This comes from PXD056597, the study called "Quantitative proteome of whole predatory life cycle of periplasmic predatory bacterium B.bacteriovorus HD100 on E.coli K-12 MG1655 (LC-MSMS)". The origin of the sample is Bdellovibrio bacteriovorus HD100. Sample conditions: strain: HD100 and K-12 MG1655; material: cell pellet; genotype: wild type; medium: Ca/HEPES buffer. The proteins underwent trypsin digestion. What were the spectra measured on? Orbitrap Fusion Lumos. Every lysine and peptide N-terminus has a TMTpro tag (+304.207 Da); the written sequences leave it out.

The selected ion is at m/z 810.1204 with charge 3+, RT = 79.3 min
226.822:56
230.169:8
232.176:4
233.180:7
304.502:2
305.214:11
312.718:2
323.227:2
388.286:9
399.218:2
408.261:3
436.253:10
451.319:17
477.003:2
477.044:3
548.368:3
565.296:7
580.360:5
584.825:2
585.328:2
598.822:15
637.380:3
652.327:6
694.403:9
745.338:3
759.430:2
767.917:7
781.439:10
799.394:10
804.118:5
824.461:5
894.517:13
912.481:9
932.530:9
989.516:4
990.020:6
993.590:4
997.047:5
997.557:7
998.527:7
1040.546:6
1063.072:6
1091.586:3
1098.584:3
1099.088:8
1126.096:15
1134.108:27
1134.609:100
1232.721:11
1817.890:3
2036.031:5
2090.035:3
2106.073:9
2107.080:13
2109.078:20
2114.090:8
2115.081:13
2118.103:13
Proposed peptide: MESFLQRPAAVLSGGEK - 99%
PTMs: only the fixed ones
Theoretical neutral mass: 2427.3441 Da
Precursor error: -2.0 ppm
Cleavages seen: 14 of 16
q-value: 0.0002
From protein: ABC-type thiamine transport protein, ATP-binding (thiQ, Q6MQ85)
Residues: 118-134
Measured neutral mass: 2427.339 Da
Order not shown by the fragments: P8-A10
Fragment matches: {"305.214": "cleaved tag", "408.261": "a1", "436.253": "b1", "451.319": "y1", "565.296": "b2", "580.360": "y2", "598.822": "b7++", "637.380": "y3", "652.327": "b3", "694.403": "y4", "767.917": "b11++", "781.439": "y5", "799.394": "b4", "804.118": "p-H2O+++", "824.461": "b12++", "894.517": "y6", "912.481": "b5", "932.530": "y15++", "989.516": "b16++", "990.020": "b16++ 13C", "993.590": "y7", "997.047": "y16++", "997.557": "y16++ 13C", "1040.546": "b6", "1232.721": "y10"}